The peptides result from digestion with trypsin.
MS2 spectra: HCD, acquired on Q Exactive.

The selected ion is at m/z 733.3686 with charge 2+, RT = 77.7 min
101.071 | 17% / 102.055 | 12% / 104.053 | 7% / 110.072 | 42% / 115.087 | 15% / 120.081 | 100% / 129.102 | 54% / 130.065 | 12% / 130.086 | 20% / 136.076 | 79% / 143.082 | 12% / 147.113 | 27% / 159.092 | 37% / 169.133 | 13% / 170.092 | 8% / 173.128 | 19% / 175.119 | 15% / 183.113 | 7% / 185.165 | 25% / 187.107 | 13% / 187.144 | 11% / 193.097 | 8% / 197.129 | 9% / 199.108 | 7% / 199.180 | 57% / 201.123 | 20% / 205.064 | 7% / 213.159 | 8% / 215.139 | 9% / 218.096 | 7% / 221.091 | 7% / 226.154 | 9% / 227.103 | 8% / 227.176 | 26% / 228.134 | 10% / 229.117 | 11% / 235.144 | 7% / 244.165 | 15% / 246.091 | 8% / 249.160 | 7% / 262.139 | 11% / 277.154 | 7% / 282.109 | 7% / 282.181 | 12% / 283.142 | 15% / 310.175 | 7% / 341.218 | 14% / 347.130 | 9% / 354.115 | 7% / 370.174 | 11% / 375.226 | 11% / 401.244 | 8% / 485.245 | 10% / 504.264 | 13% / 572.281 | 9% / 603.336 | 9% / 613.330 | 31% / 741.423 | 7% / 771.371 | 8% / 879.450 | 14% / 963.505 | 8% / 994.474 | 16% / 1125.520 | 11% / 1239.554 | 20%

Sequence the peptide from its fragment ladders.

Neutral precursor mass: 1464.723 Da, from m/z 733.3686 at charge 2+.

From the C-terminus, the y series, with water plus one proton (19.018) as its origin:
y1 147.113: +128.095 = K
y2 262.139: +115.026 = D
y3 375.226: +113.087 = L/I
y4 504.264: +129.038 = E
y5 603.336: +99.072 = V
y7 879.450: +276.114 = perhaps E + F (order unknown)
y8 994.474: +115.024 = D
y9 1125.520: +131.046 = M
y10 1239.554: +114.034 = N
The gap from the last y ion to the whole peptide (MH+) is 226.18, which corresponds to tentatively L/I + L/I

b-ion series, N-terminus onward, starting at 1.007 (a proton):
b2 227.176: +226.169 = tentatively L/I + L/I
b3 341.218: +114.042 = N

The steps fix [226.169]NMD[276.114]VELDK, where a mass stands for residues that they leave open. Read L as L or I.

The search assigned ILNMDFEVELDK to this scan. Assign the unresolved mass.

- IL: calculated 226.168, observed 226.169
- FE: calculated 276.111, observed 276.114
Peptide mass: 1464.717 Da (calculated).

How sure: 99%
Fragment assignments: 120.081 -> imm(F), 199.180 -> a2+, 129.102 -> y1-H2O+, 147.113 -> y1+, 227.176 -> b2+, 130.086 -> y1-NH3+, 1239.554 -> y10+, 994.474 -> y8+, 879.450 -> y7+, 341.218 -> b3+, 504.264 -> y4+, 102.055 -> imm(E), 1125.520 -> y9+, 375.226 -> y3+, 262.139 -> y2+, 603.336 -> y5+, 104.053 -> imm(M)